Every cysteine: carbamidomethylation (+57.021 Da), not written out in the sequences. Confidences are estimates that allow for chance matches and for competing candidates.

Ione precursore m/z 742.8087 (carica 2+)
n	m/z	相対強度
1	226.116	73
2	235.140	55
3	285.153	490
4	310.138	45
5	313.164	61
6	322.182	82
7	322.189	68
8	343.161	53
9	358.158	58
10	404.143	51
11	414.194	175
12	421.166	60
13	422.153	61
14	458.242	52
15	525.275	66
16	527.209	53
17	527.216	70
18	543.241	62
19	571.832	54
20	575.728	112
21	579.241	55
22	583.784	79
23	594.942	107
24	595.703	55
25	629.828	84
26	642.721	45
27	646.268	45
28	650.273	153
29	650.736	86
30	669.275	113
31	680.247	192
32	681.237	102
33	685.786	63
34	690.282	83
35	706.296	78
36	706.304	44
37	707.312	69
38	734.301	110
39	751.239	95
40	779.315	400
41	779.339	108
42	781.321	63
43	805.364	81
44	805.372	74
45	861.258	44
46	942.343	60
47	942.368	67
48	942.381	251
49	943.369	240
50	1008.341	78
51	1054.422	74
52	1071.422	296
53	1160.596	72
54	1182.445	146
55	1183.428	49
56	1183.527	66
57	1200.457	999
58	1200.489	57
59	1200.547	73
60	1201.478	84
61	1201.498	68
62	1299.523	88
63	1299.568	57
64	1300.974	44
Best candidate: NAVEEYVY[Phospho]DFR (confident, 99%)
Mods: phosphorylation on Y8
Molecular formula: C64H90N15O24P
Precursor error: +0.5 ppm
From protein: Heat shock 70 kDa protein 4L (HSPA4L, O95757)
Measured neutral mass: 1483.603 Da
Annotation: b3 at 285.153; y2 at 322.189; internal VEE at 358.158; internal EEY-H2O at 404.143; b4 at 414.194; internal EEY at 422.153; y7-H2O²⁺ at 527.209; b5 at 543.241; y9²⁺ at 650.273; y4 at 680.247; y10²⁺ at 685.786; b6 at 706.304; prec-NH3²⁺ at 734.301; y5 at 779.315; b7 at 805.372; y6 at 942.381; y7 at 1071.422; y8-H2O at 1182.445; y8-NH3 at 1183.428; y8 at 1200.457; y9 at 1299.523

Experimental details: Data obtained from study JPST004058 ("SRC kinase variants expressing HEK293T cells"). Sample source (organism): Homo sapiens. Experimental condition: strain: HEK293T; material: cell lysate; extract: TiO2 phosphopeptide enrichment. Digestion was done with trypsin.